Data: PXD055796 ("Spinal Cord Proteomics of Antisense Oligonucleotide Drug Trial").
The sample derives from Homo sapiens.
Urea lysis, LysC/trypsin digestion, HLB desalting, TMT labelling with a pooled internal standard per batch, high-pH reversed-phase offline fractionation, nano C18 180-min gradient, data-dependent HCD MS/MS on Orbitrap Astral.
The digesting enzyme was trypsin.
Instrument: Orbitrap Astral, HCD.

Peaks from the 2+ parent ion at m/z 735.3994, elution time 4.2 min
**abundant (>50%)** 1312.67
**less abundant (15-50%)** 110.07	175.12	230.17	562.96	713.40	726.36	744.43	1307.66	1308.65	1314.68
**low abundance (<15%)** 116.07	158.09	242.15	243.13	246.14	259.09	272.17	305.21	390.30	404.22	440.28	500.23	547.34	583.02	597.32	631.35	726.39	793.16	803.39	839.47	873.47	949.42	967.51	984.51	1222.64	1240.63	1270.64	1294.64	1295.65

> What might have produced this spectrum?
[+304.2071]-YEELQVTAGR (confidence 99%)

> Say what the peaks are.
y1-NH3	158.09
y1	175.12
tag ion	305.21
y4	404.22
a1	440.28
int(EELQ)	500.23
b2	597.32
y6	631.35
b3	726.36
prec-H2O^2+	726.39
y7	744.43
y8	873.47
b5	967.51
y9-H2O	984.51

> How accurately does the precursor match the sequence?
m/z calculated: 735.3996. Resulting error: -0.3 ppm.

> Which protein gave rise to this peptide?
Keratin, type II cytoskeletal 75 (KRT75, O95678), residues 346 to 355; the same sequence is also encoded elsewhere (other genes: 2).